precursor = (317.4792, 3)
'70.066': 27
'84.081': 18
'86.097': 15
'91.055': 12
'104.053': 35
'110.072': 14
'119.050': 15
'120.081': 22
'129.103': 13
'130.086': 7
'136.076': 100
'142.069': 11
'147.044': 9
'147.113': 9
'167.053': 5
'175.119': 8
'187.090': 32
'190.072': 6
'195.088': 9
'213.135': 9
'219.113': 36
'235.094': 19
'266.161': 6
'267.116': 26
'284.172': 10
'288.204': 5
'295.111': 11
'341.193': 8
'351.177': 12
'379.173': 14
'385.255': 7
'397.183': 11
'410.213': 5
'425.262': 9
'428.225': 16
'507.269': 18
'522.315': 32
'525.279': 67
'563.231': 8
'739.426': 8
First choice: YMMPSGHK
Conf.: 99%
Mods: none
Mass error: +0.8 ppm
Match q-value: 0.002
Ions assigned:
'70.066': 27 = imm. P
'84.081': 18 = imm. K-17
'86.097': 15 = none
'91.055': 12 = none
'104.053': 35 = imm. M
'110.072': 14 = imm. H
'119.050': 15 = none
'120.081': 22 = none
'129.103': 13 = y1-18
'130.086': 7 = y1-17
'136.076': 100 = imm. Y
'142.069': 11 = none
'147.044': 9 = none
'147.113': 9 = y1
'167.053': 5 = none
'175.119': 8 = none
'187.090': 32 = none
'190.072': 6 = none
'195.088': 9 = GH internal
'213.135': 9 = none
'219.113': 36 = none
'235.094': 19 = none
'266.161': 6 = y2-18
'267.116': 26 = a2
'284.172': 10 = y2
'288.204': 5 = none
'295.111': 11 = b2
'341.193': 8 = y3
'351.177': 12 = none
'379.173': 14 = PSGH internal
'385.255': 7 = none
'397.183': 11 = none
'410.213': 5 = y4-18
'425.262': 9 = none
'428.225': 16 = y4
'507.269': 18 = y5-18
'522.315': 32 = none
'525.279': 67 = y5
'563.231': 8 = none
'739.426': 8 = none

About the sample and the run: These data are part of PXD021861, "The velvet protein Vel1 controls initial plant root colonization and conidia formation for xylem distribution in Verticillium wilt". The biological material was derived from Verticillium dahliae JR2. Conditions of this sample: strain: JR2; material: mycelium; medium: potato dextrose medium; time: 72 h growth; extract: GFP-Trap affinity pull-down. Enzymatic digestion was performed using trypsin. The peptides were measured on Q Exactive HF. Fragments with a clear isotope pattern were recalculated as singly charged ions.